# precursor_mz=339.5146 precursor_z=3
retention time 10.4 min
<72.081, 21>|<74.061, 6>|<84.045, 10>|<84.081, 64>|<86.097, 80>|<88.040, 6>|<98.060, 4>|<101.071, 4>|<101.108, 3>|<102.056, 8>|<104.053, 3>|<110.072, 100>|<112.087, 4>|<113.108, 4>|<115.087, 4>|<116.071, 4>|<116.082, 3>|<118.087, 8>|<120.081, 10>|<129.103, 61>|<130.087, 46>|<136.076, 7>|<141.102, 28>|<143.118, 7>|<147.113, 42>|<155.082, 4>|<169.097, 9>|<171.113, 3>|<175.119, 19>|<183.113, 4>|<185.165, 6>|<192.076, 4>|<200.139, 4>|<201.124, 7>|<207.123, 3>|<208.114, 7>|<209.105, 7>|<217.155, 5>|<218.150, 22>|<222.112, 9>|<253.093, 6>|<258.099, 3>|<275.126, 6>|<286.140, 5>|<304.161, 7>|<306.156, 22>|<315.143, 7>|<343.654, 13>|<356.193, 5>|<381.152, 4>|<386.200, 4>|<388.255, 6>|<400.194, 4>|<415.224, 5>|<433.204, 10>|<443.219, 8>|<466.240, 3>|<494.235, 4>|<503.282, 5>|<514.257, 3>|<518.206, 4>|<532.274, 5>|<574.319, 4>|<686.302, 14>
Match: [Delta:H(2)C(2)]-AAHHADGLAK [90%]
Modifications: an acetaldehyde adduct on the N-terminus; Calculated mass: 1015.5199 Da; Error: +2.0 ppm; From protein: Small ribosomal subunit protein eS12 (rps-12, P49196); Position in protein: 32-41; Taxon: Caenorhabditis elegans; Residues whose order the peaks leave open: none
Labelled peaks: 147.113 = y1 +K | 74.061 = y1^2 | 218.150 = y2 +A | 388.255 = y4 +GL | 503.282 = y5 +D | 574.319 = y6 +A | 356.193 = y7^2 +H | 98.060 = b1 +[Delta:H(2)C(2)]-A | 169.097 = b2 +A | 306.156 = b3 +H | 443.219 = b4 +H | 222.112 = b4^2 | 514.257 = b5 +A | 315.143 = b6^2 +D | 686.302 = b7 +G | 343.654 = b7^2 | 400.194 = b8^2 +L | 129.103 = y1-18 | 130.087 = y1-17 | 200.139 = y2-18 | 201.124 = y2-17 | 141.102 = a2 | 143.118 = int. GL-28 | 171.113 = int. GL | 209.105 = int. AH | 275.126 = int. HH | 286.140 = int. DGL | 381.152 = int. HADG | 84.081 = Imm-K-17 | 86.097 = Imm-L/I | 88.040 = Imm-D | 101.108 = Imm-K | 110.072 = Imm-H

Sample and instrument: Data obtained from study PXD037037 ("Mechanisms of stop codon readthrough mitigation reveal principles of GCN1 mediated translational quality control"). Species in the dataset: Caenorhabditis elegans and Homo sapiens. Enzymatic digestion was performed using trypsin. Setup: Q Exactive HF, HCD.